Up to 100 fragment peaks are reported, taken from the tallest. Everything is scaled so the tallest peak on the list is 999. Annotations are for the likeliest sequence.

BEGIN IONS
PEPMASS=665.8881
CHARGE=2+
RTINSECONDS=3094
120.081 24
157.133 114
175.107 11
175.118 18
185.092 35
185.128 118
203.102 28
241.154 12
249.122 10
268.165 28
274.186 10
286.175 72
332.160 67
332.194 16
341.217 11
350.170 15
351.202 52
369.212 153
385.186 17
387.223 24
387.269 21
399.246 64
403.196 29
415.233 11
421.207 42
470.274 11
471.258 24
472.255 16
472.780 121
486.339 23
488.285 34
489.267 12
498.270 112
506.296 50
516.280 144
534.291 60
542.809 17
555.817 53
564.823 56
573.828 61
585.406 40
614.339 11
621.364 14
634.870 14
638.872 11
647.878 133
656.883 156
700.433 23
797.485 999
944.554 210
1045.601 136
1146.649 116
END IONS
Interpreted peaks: y1 at 175.118 | y2 at 274.186 | y3 at 387.269 | y4 at 486.339 | y5 at 585.406 | y6 at 700.433 | y7 at 797.485 | y7²⁺ at 399.246 | y8 at 944.554 | y8²⁺ at 472.780 | y9 at 1045.601 | y10 at 1146.649 | y10²⁺ at 573.828 | b2 at 185.128 | b3 at 286.175 | b4 at 387.223 | b5 at 534.291 | y10-H2O²⁺ at 564.823 | y11-H2O²⁺ at 621.364 | b3-H2O at 268.165 | b4-H2O at 369.212 | b5-H2O at 516.280 | a2 at 157.133 | a5 at 506.296 | parent-H2O²⁺ at 656.883 | int TT-CO at 175.107 | int TT-H2O at 185.092 | int TT at 203.102 | int TF at 249.122 | int TTF-H2O at 332.160 | int TTF at 350.170 | Imm-F at 120.081
Putative IDs:
1) ALTTFPDVVLVR | confident
Mods: none | Chemical formula: C62H103N15O17 | Calculated monoisotopic mass: 1329.7656 Da | Mass error: -3.0 ppm | Explained intensity: 83% | Backbone bonds with an ion: 10 of 11

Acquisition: Sample conditions: run type: standard. Fragmentation by HCD. The sample consists of synthetic peptides.